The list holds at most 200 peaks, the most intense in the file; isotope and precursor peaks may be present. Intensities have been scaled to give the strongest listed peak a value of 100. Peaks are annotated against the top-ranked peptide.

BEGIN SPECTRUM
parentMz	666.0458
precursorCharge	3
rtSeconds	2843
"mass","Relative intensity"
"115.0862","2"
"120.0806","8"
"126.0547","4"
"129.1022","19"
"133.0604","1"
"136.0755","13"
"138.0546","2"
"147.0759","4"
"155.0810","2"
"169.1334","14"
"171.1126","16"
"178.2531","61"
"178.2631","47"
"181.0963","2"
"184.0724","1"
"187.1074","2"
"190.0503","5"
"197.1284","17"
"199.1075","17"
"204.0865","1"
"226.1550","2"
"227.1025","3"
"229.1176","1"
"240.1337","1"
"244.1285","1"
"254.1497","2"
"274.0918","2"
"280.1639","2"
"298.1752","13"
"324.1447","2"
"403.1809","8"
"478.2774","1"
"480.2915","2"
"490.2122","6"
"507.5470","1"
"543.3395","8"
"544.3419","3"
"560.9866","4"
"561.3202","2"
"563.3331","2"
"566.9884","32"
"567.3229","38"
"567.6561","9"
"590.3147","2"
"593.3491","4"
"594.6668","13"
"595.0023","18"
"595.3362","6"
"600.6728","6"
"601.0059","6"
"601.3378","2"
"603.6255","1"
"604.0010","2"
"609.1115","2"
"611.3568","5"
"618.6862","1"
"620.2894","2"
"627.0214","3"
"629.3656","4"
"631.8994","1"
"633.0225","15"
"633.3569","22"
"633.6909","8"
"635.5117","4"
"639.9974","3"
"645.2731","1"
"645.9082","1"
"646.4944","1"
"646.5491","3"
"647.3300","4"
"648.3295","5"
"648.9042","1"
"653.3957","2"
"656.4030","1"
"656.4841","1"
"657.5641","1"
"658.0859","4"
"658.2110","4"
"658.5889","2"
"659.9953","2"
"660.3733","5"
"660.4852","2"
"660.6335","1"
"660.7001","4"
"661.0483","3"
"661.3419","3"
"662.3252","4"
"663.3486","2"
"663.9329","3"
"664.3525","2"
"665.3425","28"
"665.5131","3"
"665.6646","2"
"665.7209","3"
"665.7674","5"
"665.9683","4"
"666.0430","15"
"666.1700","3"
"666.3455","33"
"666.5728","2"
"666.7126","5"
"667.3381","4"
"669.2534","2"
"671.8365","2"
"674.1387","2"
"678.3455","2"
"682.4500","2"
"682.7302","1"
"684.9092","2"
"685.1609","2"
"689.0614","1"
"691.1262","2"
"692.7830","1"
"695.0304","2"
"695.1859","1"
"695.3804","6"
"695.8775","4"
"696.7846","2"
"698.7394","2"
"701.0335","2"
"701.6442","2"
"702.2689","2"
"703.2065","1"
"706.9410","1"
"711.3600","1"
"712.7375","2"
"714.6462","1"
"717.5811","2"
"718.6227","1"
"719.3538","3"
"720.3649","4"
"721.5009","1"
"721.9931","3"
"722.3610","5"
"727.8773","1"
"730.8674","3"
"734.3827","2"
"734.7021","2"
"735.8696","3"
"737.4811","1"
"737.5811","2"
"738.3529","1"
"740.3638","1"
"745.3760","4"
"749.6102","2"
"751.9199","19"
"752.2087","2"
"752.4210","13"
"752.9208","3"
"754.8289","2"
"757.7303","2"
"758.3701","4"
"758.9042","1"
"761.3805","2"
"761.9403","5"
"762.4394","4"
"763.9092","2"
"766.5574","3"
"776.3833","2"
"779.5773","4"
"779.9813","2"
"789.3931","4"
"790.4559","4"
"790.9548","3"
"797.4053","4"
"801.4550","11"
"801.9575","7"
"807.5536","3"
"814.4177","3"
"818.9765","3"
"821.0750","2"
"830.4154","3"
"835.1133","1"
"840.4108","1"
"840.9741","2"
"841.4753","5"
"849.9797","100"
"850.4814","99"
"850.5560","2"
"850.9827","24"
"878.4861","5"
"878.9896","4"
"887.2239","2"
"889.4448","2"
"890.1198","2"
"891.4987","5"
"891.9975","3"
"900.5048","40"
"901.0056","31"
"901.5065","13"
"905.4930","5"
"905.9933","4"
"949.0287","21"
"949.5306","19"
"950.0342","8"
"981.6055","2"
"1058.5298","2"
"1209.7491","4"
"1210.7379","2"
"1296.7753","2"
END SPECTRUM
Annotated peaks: y15(2+) (849.9797), y15(2+) M+1 (850.4814), y16(2+) (900.5048), y15(3+) M+1 (567.3229), y15(3+) (566.9884), y16(2+) M+1 (901.0056), y15(2+) M+2 (850.9827), y17(3+) M+1 (633.3569), y17(2+) (949.0287), y17(2+) M+1 (949.5306), y13(2+) (751.9199), b2 (197.1284), p(3+) (666.0430), y17(3+) (633.0225), a2 (169.1334), y16(2+) M+2 (901.5065), y13(2+) M+1 (752.4210), b3 (298.1752), y14(2+) (801.4550), y15(3+) M+2 (567.6561), y17(3+) M+2 (633.6909), y4 (403.1809), y17(2+) M+2 (950.0342), y14(2+) M+1 (801.9575), y12(2+) (695.3804), y16(3+) (600.6728), y5 (490.2122), y16(3+) M+1 (601.0059), y15-NH3(2+) (841.4753), y16-H2O(2+) (891.4987), p-NH3(3+) (660.3733), y12(2+) M+1 (695.8775), y13(2+) M+2 (752.9208), y16-H2O(2+) M+1 (891.9975), y7 (719.3538), y15-H2O(2+) (840.9741), b3-H2O (280.1639), y16(3+) M+2 (601.3378)
Peptide matches:
* VPTPVITWRKVTKSPEGT	0.99
Mods: none
Formula: C91H150N24O26
Mass error: +0.1 ppm
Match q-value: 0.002
Source protein: Insulin-like growth factor-binding protein-like 1 (IGFBPL1, Q8WX77)
Position in protein: 181-198
Taxon: Homo sapiens

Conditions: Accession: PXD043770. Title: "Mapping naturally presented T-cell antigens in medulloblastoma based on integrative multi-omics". Sample origin: Homo sapiens. Sample details: material: brain tumor tissue; clinical group: medulloblastoma; extract: HLA class II immunoprecipitation (Tü39 and L243). The experiment did not involve protease digestion of the sample. Measured on Orbitrap Fusion Lumos (HCD).